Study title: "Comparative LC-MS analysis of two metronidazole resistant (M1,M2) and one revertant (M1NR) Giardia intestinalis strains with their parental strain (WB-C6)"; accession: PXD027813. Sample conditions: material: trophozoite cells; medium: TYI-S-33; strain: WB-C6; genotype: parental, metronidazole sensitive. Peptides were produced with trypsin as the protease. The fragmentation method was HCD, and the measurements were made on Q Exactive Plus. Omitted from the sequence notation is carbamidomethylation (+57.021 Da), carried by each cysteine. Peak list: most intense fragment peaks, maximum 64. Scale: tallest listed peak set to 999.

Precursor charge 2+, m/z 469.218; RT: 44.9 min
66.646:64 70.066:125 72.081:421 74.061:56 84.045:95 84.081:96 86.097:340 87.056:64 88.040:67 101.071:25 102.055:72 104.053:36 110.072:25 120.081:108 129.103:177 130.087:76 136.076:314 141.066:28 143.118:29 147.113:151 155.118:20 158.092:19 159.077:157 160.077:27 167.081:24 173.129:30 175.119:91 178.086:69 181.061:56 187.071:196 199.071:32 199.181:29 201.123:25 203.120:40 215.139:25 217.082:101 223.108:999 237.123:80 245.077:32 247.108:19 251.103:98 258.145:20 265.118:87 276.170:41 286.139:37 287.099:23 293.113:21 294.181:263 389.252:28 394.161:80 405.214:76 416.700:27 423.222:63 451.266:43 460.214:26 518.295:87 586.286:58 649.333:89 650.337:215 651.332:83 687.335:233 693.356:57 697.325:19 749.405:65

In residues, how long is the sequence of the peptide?
Residues: 7.

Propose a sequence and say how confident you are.
SYTYEFK [99%]

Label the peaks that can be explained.
y1 147.113
y2 294.181
y3 423.222
y4 586.286
y5 687.335
b2 251.103
y1-H2O 129.103
y1-NH3 130.087
y2-H2O 276.170
y3-H2O 405.214
y6-H2O^2+ 416.700
a2 223.108
parent-H2O^2+ 460.214
int TYE 394.161
imm. T 74.061
imm. E-H2O 84.045
imm. K-NH3 84.081
imm. E 102.055
imm. F 120.081
imm. Y 136.076
Another precursor seems to contribute: DAVMETLR (2+, m/z 467.74): y1 175.119, b2 187.071, b3 286.139, y3 389.252, y4 518.295, y5 649.333